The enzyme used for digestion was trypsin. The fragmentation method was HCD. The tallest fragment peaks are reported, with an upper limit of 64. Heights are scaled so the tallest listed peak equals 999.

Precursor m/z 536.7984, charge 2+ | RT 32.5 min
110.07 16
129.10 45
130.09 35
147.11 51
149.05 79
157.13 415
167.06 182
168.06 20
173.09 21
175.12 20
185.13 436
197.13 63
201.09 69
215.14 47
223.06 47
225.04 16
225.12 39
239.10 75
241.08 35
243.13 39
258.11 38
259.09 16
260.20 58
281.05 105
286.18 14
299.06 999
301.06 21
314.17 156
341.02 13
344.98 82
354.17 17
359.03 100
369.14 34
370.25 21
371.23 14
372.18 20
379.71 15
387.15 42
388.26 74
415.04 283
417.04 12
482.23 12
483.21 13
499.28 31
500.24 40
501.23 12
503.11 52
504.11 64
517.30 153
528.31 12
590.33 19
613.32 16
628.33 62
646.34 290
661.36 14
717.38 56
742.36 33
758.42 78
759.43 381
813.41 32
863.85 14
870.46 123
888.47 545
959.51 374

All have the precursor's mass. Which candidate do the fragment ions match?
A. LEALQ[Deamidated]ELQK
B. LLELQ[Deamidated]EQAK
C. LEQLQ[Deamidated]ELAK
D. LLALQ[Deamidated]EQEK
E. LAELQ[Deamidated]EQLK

Choice E, LAELQ[Deamidated]EQLK. Series b and y, matched ions: 8 for A, 3 for B, 5 for C, 2 for D and 11 for E.

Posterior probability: 99%
Fragment annotation:
y1-H2O	129.10
y1-NH3	130.09
y1	147.11
a2	157.13
AE-CO internal	173.09
b2	185.13
AE internal	201.09
EL-CO internal	215.14
EL-H2O internal	225.12
Q[Deamidated]E-H2O internal	241.08
EL internal	243.13
EQ internal	258.11
Q[Deamidated]E internal	259.09
y2	260.20
a3	286.18
b3	314.17
ELQ[Deamidated]-H2O internal	354.17
Q[Deamidated]EQ-H2O internal	369.14
y3-H2O	370.25
y3-NH3	371.23
ELQ[Deamidated] internal	372.18
Q[Deamidated]EQ internal	387.15
y3	388.26
y4-H2O	499.28
LQ[Deamidated]EQ internal	500.24
y4	517.30
y5-H2O	628.33
y5	646.34
y6	759.43
b7	813.41
y7-H2O	870.46
y7	888.47
y8	959.51